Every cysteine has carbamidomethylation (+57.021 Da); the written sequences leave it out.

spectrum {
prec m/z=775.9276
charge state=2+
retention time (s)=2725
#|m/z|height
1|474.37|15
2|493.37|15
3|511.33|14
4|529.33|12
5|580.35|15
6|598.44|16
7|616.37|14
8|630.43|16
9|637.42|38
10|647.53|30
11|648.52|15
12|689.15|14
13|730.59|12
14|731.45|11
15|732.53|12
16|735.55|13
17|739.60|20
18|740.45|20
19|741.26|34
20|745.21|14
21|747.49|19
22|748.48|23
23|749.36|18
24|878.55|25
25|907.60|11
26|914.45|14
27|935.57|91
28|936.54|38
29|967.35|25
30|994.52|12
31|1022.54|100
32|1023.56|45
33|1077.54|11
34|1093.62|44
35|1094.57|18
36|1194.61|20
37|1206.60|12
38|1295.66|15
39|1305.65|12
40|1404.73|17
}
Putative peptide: GVVTTASGLQYEVVK, probability 90%
Modified residues: none | Chemical formula: C69H115N17O23 | Share of listed intensity explained: 65% | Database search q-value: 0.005 | Protein: Peptidyl-prolyl cis-trans isomerase (fklB-II, Q88M60) | Protein positions: 119-133 | Neutral mass: 1549.841 Da | Specificity: one end was not made by the enzyme | Residues whose order the peaks leave open: G1-V3, L9-Q10
Fragment ions:
| m/z | ion |
|---|---|
| 1022.54 | y9 |
| 935.57 | y8 |
| 1023.56 | y9 iso1 |
| 1093.62 | y10 |
| 637.42 | y5 |
| 936.54 | y8 iso1 |
| 878.55 | y7 |
| 748.48 | y6-NH3 |
| 1194.61 | y11 |
| 747.49 | y14^2+ or y6-H2O |
| 1094.57 | y10 iso1 |
| 1404.73 | b14 |
| 474.37 | y4 |
| 1295.66 | y12 |
| 914.45 | b10 |
| 616.37 | b7 |
| 511.33 | b6-H2O |
| 529.33 | b6 |
| 1305.65 | b13 |
| 1206.60 | b12 |
| 1077.54 | b11 |

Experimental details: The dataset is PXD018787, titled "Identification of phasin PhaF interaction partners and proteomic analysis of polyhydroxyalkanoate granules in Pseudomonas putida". Sample species: Pseudomonas putida KT2440. Sample details: strain: KT2440; material: PHA granules; medium: M63 nitrogen-limited minimal medium with 15 mM sodium octanoate; time: 24 hours; extract: sucrose gradient granule isolation. Protease for the digest: trypsin. Instrument: LTQ Orbitrap Velos; fragmentation: CID. Fragment masses are of low resolution, good to about 0.5 m/z.